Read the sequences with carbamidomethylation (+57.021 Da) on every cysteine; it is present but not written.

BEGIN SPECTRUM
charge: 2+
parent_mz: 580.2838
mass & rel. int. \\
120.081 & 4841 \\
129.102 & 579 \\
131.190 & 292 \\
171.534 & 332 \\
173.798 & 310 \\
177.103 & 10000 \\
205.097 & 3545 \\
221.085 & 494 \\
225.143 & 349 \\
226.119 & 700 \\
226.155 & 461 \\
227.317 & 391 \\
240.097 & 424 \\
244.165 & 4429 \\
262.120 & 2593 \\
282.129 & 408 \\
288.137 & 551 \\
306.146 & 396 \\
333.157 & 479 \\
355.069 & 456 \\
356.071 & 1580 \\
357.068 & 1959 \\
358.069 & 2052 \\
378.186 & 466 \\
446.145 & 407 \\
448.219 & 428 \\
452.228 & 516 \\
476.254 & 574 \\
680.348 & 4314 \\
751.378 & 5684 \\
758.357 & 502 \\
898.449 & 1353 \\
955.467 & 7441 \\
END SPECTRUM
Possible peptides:
- GFGFAGFTMPK	very high
Elemental formula: C56H78N12O13S
Precursor error: -0.1 ppm
Bond coverage: 6 of 10
Order not fixed by the main ion series: G1-F2, G6-F7, T8-M9, P10-K11
Fragment ions:
120.08 Imm-F
129.10 y1-H2O
177.10 a2
205.10 b2
226.16 y2-H2O
244.17 y2
262.12 b3
288.14 internal-GFT-H2O
306.15 internal-GFT
333.16 internal-GFAG
476.25 y4
680.35 y6
751.38 y7
898.45 y8
955.47 y9

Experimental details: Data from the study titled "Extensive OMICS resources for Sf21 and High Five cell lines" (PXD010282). The study covers Spodoptera frugiperda and Trichoplusia ni. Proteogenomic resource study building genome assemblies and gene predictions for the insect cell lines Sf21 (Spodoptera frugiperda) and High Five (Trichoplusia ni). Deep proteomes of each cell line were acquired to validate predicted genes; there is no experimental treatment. Conditions of this sample: strain: High Five; material: cells; extract: tryptic peptides, high pH reversed-phase prefractionated; method: MaxQuant Andromeda peak list, HCD FTMS. Proteins were cut into peptides with trypsin. Fragments with a clear isotope pattern were recalculated as singly charged ions.